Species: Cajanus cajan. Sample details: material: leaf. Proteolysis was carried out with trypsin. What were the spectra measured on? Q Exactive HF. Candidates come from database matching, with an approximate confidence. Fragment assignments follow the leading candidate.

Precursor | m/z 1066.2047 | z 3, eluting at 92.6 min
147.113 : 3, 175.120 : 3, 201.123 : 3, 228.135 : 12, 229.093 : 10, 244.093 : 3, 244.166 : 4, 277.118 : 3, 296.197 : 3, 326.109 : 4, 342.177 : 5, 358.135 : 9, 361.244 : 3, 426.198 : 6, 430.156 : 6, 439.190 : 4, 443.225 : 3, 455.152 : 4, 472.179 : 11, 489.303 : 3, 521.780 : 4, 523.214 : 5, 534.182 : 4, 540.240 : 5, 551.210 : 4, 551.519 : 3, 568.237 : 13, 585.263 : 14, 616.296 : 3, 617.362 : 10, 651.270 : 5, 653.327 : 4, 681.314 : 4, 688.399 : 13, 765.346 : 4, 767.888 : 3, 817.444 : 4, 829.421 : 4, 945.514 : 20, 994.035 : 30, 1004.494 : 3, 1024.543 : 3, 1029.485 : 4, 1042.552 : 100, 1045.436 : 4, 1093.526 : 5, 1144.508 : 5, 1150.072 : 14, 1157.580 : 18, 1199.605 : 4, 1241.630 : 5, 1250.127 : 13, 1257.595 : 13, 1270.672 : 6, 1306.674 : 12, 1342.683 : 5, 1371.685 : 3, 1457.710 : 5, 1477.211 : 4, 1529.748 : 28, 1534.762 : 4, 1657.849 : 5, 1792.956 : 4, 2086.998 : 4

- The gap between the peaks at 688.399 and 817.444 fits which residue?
  The gap amounts to 129.045; the matching residue is glutamate (E) at residue mass 129.043.

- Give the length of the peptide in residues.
  29 amino acid residues.

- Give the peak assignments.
  147.11 (y1); 201.12 (internal TV); 228.14 (b2); 229.09 (internal NN); 244.09 (internal NE); 342.18 (b3); 358.14 (internal NNE); 361.24 (y3); 426.20 (internal PQEA); 430.16 (internal NDAE); 439.19 (b4-NH3); 472.18 (internal NNNE); 489.30 (y4); 521.78 (y9(2+)); 568.24 (b5-NH3); 585.26 (b5); 617.36 (y5); 681.31 (b6-NH3); 688.40 (y6); 817.44 (y7); 829.42 (y15(2+)); 1024.54 (y9-H2O); 1042.55 (y9); 1093.53 (y20(2+)); 1150.07 (y21(2+)); 1157.58 (y10); 1199.61 (y22(2+)); 1241.63 (y23-NH3(2+)); 1250.13 (y23(2+)); 1270.67 (y11); 1306.67 (y24(2+)); 1529.75 (y14); 1657.85 (y15); 2087.00 (y19)

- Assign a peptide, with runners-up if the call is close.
  INNNEITVLVNDAEKGSDIDPQEAQQTLK
Estimated confidence: secure, 99%
Other possibilities: none

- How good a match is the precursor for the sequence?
  Since the calculated m/z is 1066.2038, the error works out to +0.9 ppm.